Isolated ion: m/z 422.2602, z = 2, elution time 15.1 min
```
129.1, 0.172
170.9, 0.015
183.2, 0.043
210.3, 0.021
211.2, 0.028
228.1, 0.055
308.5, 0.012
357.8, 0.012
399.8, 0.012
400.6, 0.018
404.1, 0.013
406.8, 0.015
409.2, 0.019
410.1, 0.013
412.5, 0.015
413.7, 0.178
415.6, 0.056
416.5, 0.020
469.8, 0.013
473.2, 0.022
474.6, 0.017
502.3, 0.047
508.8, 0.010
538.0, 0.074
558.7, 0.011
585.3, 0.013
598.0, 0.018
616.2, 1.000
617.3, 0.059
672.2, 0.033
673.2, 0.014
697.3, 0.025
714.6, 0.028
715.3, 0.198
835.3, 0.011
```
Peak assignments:
616.2 y5
715.3 y6 +V
228.1 b2 +KV
697.3 b6
129.1 y1-H2O
502.3 y4-NH3
211.2 b2-NH3
617.3 y5 isotope
Suggested sequence: KVPMQLK
Est. probability: 0.95
Modifications: none
Formula: C38H70N10O9S
Bond coverage: 3 of 6
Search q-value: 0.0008
Species: Trichococcus patagoniensis
Neutral mass: 842.506 Da
Order not shown by the fragments: P3-L6

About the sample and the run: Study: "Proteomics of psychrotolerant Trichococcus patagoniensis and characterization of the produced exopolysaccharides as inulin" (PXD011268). Sample: Trichococcus patagoniensis. Sample details: strain: DSM 18806T; material: cells; treatment: growth at 30 °C; extract: French press lysate, in-gel tryptic digest; fraction: gel slice a. enzyme=trypsin. Tandem mass spectra were obtained on LTQ Orbitrap by means of CID fragmentation. MS2 resolution: low (0.5 m/z tolerance).